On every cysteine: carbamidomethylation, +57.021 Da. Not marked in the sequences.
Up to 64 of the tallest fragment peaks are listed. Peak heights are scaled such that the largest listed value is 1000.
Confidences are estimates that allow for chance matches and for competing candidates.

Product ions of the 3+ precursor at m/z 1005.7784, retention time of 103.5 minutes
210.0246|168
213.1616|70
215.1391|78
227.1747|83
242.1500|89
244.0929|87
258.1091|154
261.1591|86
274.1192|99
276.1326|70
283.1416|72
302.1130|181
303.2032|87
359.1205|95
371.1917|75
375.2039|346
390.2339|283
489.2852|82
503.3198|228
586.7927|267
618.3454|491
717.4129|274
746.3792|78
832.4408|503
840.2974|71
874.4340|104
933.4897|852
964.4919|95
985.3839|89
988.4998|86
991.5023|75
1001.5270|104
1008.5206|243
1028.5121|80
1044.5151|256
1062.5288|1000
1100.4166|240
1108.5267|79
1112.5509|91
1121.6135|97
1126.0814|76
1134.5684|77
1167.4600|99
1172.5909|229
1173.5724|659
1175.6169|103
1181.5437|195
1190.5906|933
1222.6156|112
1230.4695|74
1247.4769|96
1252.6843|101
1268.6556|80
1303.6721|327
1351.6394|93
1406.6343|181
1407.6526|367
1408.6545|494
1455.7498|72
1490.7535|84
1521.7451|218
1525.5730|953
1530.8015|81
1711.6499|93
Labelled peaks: y3 303.2032, y4 390.2339, y5 503.3198, y6 618.3454, y7 717.4129, y8 832.4408, y9 933.4897, y10 1062.5288, y11 1190.5906, y12 1303.6721, b3 244.0929, b4 359.1205, b10 985.3839, b11 1100.4166, b12 1247.4769, b14 1525.5730, b15 1711.6499, y10-18 1044.5151, y11-17 1173.5724, y11-18^2 586.7927, b9-17 840.2974, int LQ 242.1500, int QE 258.1091, int DW-28 274.1192, int DW 302.1130, int LQE 371.1917
Match: GEGDPTDNAQDFYDWLQETDVDLSGVK as its M+1 isotope, probability 90%
Mods: none | Elemental formula: C130H188N32O51 | Calculated mass: 3013.3101 Da | Source protein: NADPH--cytochrome P450 reductase (POR, P16435) | Residues: 141-167 | Organism: Homo sapiens | Precursor neutral mass: 3014.313 Da (M+1 peak)

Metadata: Species of origin: Homo sapiens. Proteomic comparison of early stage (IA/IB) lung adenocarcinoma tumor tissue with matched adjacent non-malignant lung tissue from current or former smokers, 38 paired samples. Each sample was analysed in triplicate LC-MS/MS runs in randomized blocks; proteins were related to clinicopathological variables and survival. Sample conditions: material: lung tissue; clinical group: lung adenocarcinoma tumor; method: nanoLC-MS/MS, Q Exactive Plus, data-dependent, label-free. The fragmentation method was HCD.